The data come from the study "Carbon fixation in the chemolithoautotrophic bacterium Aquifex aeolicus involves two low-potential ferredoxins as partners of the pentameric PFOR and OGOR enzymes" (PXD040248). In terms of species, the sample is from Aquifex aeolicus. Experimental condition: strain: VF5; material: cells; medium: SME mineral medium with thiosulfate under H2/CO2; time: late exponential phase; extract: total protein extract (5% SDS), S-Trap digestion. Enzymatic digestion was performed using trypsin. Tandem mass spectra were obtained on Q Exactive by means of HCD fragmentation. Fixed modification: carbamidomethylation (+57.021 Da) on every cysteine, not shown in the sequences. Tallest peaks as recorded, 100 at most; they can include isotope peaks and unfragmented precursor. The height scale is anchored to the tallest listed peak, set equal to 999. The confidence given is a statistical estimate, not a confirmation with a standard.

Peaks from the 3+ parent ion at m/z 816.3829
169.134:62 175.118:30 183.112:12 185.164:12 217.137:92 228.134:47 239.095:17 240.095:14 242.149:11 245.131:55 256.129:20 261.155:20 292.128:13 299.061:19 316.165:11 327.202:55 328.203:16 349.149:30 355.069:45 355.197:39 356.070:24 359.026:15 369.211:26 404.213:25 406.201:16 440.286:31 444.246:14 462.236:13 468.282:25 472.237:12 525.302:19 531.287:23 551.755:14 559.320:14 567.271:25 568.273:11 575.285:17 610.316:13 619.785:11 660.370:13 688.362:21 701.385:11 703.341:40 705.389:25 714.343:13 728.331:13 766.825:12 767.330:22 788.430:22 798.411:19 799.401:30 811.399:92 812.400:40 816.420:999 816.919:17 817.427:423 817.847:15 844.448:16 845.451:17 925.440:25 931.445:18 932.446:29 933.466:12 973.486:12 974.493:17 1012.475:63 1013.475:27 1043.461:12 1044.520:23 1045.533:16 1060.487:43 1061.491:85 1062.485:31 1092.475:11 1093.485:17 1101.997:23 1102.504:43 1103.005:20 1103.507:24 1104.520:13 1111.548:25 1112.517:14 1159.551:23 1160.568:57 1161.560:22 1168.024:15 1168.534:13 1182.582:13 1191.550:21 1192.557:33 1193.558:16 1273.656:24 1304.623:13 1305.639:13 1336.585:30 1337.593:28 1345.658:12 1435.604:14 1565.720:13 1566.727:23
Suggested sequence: IMATAADHAGYYAVSNPFYGAEK (0.99)
PTMs: none
Calculated monoisotopic mass: 2446.1263 Da
Intensity explained: 20%
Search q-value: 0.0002
Protein: Ferredoxin oxidoreductase gamma subunit (forG1, O67256)
Position in protein: 27-49
Species: Aquifex aeolicus
Order not fixed by the main ion series: I1-M2, T4-A9, G10-Y11, G20-K23
Peak identities:
811.399 y7
217.137 a2
1012.475 y9
245.131 b2
1102.504 b11
812.400 y7 iso1
1336.585 b13
1337.593 b13 iso1
1013.475 y9 iso1
404.213 y4
925.440 y8
1111.548 y10
567.271 y5
1103.507 b11 iso1
1101.997 y21^2
1566.727 y14 iso1
1093.485 y21-NH3^2
406.201 y7^2
551.755 b11^2
1565.720 y14
1182.582 y11
714.343 y6
292.128 int(AGY)
1345.658 y12
316.165 b3
568.273 y5 iso1